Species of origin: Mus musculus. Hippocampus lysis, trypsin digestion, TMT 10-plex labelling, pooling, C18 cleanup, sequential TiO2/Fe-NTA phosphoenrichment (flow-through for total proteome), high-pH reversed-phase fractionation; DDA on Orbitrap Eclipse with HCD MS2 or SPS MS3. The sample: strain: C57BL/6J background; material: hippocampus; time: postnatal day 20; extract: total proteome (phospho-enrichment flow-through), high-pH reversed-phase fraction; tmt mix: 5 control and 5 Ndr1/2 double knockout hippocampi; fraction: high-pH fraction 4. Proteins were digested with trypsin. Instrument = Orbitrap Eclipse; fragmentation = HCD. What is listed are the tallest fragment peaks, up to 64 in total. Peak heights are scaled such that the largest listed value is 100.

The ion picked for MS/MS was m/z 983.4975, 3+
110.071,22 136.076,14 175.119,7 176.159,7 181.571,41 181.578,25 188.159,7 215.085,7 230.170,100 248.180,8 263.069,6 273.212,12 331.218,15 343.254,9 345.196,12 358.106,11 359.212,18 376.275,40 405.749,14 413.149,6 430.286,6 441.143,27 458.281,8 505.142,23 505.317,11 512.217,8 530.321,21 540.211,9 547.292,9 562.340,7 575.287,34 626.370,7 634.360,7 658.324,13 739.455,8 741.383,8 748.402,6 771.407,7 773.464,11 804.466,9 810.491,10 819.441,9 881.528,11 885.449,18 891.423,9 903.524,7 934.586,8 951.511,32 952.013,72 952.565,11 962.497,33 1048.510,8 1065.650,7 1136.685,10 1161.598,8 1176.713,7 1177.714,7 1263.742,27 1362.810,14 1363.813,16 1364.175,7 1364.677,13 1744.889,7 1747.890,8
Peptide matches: {"[TMT6plex]-ETDM[Oxidation]LNYLIEC[Carbamidomethyl]FDRVGIEEK[TMT6plex]": 0.90}
PTMs: a TMT 6/10/11-plex tag on the N-terminus, oxidation on M4, carbamidomethylation on C11 and a TMT 6/10/11-plex tag on K20 | Chemical formula: C123[13C]8H208N28[15N]2O42S2 | Error: -0.2 ppm | Share of listed intensity explained: 35% | Bonds covered: 8 of 19 | Residues whose order the peaks leave open: T2-D3, M4-E10, C11-D13, R14-V15, G16-I17
Peak assignments:
- 136.08: Imm-Y
- 230.17: intact tag
- 331.22: a1
- 359.21: b1
- 376.28: y1
- 505.32: y2
- 530.32: y7++
- 547.29: a3
- 575.29: b3
- 634.36: y3
- 658.32: b4-CH4SO
- 741.38: y10++
- 771.41: b5-CH4SO
- 804.47: y5
- 885.45: b6-CH4SO
- 1048.51: b7-CH4SO
- 1161.60: b8-CH4SO